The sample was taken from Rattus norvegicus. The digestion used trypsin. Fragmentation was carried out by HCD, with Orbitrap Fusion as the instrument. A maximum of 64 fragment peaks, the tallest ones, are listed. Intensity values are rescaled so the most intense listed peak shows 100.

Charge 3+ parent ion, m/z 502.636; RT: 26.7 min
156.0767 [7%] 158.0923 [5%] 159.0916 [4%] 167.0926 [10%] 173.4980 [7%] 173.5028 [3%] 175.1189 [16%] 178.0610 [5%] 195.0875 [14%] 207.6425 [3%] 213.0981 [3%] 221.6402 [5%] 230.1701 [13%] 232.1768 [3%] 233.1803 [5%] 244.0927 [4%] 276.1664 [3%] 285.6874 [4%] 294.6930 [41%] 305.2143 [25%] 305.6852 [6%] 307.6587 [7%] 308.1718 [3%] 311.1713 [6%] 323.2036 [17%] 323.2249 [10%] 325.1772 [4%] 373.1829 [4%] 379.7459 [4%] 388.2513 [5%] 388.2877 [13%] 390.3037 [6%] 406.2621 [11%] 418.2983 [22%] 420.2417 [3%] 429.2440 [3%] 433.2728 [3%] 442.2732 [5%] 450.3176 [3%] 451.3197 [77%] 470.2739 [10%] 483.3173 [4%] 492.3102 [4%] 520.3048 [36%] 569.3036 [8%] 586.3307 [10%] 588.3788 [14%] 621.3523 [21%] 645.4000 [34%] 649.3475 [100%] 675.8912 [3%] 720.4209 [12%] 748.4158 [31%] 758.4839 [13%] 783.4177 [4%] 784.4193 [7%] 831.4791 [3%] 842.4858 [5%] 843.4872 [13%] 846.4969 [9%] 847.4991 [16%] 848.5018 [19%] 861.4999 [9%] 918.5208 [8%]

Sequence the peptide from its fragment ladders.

Precursor: m/z 502.636; charge: 3+; neutral mass: 1504.886 Da.

y series, read from the C-terminus, starting from water plus a proton (19.018):
y1 451.3197: +432.3019 = K(+304.21)
y2 588.3788: +137.0591 = H
y3 645.4000: +57.0212 = G
y4 758.4839: +113.0839 = L/I
Remainder from the last y ion to MH+: 747.41 = a stretch of undetermined residues

Take a proton (1.007) as the start and read the b series from the N-terminus:
b1 406.2621: +405.2548 = T with the terminal +304.21
b2 520.3048: +114.0427 = N
b3 649.3475: +129.0427 = E
b4 748.4158: +99.0683 = V
b5 861.4999: +113.0841 = L/I
b6 918.5208: +57.0209 = G
(MH+ - H2O) less the final b ion: 569.36 = a gap, perhaps H + K(+304.21)

Sequence matched: (+304.21)-TNEVLGHK(+304.21) (theoretical mass 1504.886 Da). The masses do not tell L from I, so that choice is not read from the ladders.

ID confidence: 99%
Interpreted peaks: 167.0926 [internal GH-CO]; 195.0875 [internal GH]; 244.0927 [internal NE]; 294.6930 [y2²⁺]; 305.2143 [intact tag]; 308.1718 [internal LGH]; 323.2036 [y3²⁺]; 379.7459 [y4²⁺]; 406.2621 [b1]; 451.3197 [y1]; 492.3102 [a2]; 520.3048 [b2]; 588.3788 [y2]; 621.3523 [a3]; 645.4000 [y3]; 649.3475 [b3]; 720.4209 [a4]; 748.4158 [b4]; 758.4839 [y4]; 843.4872 [b5-H2O]; 861.4999 [b5]; 918.5208 [b6]